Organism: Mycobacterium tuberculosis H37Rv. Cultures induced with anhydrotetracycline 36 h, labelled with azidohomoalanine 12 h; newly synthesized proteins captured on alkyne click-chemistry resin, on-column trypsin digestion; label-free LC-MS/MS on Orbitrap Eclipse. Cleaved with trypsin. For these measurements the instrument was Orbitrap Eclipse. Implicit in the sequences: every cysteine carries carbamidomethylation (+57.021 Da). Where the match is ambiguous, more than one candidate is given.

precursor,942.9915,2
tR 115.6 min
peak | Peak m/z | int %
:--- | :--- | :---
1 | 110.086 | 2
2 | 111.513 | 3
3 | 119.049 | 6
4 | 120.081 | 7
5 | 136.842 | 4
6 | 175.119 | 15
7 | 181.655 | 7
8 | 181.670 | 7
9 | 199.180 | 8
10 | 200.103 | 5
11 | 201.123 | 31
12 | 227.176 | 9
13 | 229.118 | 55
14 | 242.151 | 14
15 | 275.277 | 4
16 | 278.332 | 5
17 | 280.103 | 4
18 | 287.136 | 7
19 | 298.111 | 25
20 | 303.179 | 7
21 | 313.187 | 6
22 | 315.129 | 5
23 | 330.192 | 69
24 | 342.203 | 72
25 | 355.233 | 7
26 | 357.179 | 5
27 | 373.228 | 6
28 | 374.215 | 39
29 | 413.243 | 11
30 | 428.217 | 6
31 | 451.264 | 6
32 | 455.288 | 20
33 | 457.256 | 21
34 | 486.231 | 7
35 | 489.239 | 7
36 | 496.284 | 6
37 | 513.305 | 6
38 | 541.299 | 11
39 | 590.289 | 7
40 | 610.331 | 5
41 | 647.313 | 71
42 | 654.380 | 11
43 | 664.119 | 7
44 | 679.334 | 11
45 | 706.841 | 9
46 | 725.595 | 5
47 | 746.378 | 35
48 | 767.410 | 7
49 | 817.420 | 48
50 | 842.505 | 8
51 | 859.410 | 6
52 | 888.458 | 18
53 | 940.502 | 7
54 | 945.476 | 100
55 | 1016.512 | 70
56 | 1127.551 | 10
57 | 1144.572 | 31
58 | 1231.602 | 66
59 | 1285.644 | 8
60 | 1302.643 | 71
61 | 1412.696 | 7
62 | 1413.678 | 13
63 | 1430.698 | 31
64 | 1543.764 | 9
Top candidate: DLIIQASQAGAAVGTDAQR [firm]
Chemical formula: C78H133N25O29
Theoretical neutral mass: 1883.9701 Da
Explained intensity: 76%
Backbone bonds with an ion: 17 of 18
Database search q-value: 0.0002
Protein: Probable zinc metalloprotease Zmp1 (zmp1, I6X8R2)
Fragment assignments: {"y1": 175.119, "internal LI-CO": 199.180, "internal QA": 200.103, "a2": 201.123, "internal LI": 227.176, "b2": 229.118, "internal IQ": 242.151, "internal QAS": 287.136, "y2": 303.179, "internal IQA": 313.187, "internal DAQ": 315.129, "b3": 342.203, "internal IIQ": 355.233, "y3": 374.215, "b4": 455.288, "y4": 489.239, "y5": 590.289, "y6": 647.313, "b6": 654.380, "y15-H2O 2+": 706.841, "y7": 746.378, "y8": 817.420, "y9": 888.458, "b9": 940.502, "y10": 945.476, "y11": 1016.512, "y12-NH3": 1127.551, "y12": 1144.572, "y13": 1231.602, "y14": 1302.643, "y15-H2O": 1412.696, "y15-NH3": 1413.678, "y15": 1430.698, "y16": 1543.764}